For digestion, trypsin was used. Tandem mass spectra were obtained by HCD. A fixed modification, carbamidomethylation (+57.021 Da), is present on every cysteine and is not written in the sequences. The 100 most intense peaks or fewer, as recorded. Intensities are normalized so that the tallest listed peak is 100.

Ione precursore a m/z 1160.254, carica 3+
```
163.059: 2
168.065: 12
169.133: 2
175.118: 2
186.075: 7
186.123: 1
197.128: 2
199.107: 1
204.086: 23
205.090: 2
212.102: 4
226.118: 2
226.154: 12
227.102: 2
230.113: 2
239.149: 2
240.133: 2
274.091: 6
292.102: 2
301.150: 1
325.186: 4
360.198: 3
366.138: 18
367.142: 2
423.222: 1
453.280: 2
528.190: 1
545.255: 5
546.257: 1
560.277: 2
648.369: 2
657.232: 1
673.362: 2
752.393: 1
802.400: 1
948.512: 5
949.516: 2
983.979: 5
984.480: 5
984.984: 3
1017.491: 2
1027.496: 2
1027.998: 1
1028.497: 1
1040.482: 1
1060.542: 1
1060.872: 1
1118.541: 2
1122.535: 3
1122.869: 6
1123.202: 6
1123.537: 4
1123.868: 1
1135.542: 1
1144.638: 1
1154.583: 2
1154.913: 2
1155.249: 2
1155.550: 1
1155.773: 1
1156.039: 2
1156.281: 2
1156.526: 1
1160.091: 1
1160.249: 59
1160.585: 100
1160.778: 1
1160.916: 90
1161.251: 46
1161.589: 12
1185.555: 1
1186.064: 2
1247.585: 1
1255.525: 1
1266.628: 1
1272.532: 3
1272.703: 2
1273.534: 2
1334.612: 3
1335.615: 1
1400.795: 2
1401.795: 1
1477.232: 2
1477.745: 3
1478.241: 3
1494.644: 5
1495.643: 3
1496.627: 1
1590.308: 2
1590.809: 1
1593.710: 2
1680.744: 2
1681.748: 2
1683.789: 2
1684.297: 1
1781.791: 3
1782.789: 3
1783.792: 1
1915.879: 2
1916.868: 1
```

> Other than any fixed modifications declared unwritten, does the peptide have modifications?
No reportable modification.

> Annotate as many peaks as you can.
175.118 y1 +R, 360.198 y3 +GQ, 560.277 y5 +AE, 673.362 y6 +L, 802.400 y7 +E, 1017.491 y9 +SQ, 1118.541 y10 +T, 1247.585 y11 +E, 1334.612 y12 +S, 1494.644 y13 +C, 1593.710 y14 +V, 1680.744 y15 +S, 1781.791 y16 +T, 1477.232 y27²⁺, 230.113 b3 +ASA, 301.150 b4 +A, 752.393 b8, 948.512 b10 +PV, 1144.638 b12 +PV, 1272.703 b13 +Q, 1400.795 b14 +K, 212.102 b3-H2O, 1160.249 precursor³⁺, 240.133 AAP internal, 325.186 PVQ internal, 423.222 PEPV internal, 453.280 PVQK internal, 648.369 PKPEPV internal, 949.516 b10 M+1, 1160.585 precursor³⁺ M+1, 1160.916 precursor³⁺ M+2, 1161.251 precursor³⁺ M+3, 1335.615 y12 M+1, 1401.795 b14 M+1, 1477.745 y27²⁺ M+1, 1478.241 y27²⁺ M+2, 1495.643 y13 M+1, 1681.748 y15 M+1, 1782.789 y16 M+1, 1783.792 y16 M+2

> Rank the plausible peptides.
ASAAPKPEPVPVQKPTVTSVCSETSQELAEGQR
Certainty: confident, 99%

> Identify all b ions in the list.
b3, b4, b8, b10, b12, b13 and b14.

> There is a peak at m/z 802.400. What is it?
For m/z 802.400, the assignment is y7: the last 7 residues (ELAEGQR), charge 1+.

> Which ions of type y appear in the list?
y1, y3, y5, y6, y7, y9, y10, y11, y12, y13, y14, y15, y16 and y27.

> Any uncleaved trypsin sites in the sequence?
Missed cleavages: none.